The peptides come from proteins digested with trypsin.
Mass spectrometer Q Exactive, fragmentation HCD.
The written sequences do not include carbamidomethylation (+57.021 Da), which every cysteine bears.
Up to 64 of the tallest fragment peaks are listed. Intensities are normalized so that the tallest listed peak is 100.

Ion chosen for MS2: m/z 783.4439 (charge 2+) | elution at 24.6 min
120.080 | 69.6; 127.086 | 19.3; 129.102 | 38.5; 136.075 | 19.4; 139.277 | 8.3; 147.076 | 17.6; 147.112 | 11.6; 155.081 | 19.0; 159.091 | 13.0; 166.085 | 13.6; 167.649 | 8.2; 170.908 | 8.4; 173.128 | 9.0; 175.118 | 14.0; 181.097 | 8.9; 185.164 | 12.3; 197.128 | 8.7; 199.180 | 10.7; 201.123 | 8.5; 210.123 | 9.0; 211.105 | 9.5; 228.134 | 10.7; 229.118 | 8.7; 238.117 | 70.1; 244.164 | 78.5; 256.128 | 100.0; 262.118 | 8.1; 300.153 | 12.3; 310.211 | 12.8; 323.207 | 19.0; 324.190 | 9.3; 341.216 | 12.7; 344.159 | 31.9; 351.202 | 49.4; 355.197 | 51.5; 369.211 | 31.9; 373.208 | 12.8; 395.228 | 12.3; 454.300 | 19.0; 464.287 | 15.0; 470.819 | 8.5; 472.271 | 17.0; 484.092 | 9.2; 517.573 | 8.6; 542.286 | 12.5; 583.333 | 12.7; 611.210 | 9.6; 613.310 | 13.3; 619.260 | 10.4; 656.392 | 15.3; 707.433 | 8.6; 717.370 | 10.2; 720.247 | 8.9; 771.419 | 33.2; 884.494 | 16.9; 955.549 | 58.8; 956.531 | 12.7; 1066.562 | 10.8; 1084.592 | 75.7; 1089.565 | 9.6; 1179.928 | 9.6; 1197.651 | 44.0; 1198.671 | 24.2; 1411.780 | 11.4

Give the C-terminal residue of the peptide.
It is lysine (K).

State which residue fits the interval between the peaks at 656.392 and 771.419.
A gap of 115.027 fits aspartate (D), residue mass 115.027.

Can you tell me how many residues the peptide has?
Residues: 15.

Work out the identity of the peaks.
147.112 (y1 +K) | 244.164 (y2 +P) | 373.208 (y3 +E) | 472.271 (y4 +V) | 656.392 (y6 +AI) | 771.419 (y7 +D) | 884.494 (y8 +L) | 955.549 (y9 +A) | 1084.592 (y10 +E) | 1197.651 (y11 +L) | 1411.780 (y13 +TL) | 155.081 (b2 +GP) | 256.128 (b3 +T) | 369.211 (b4 +L) | 129.102 (y1-H2O) | 355.197 (y3-H2O) | 1066.562 (y10-H2O) | 238.117 (b3-H2O) | 351.202 (b4-H2O) | 464.287 (b5-H2O) | 127.086 (a2) | 228.134 (a3) | 341.216 (a4) | 201.123 (int LD-CO) | 229.118 (int LD) | 300.153 (int ALD)

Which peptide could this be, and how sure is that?
GPTLLEALDAIVEPK [0.99]

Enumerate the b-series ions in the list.
b2, b3 and b4.

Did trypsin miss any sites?
Zero.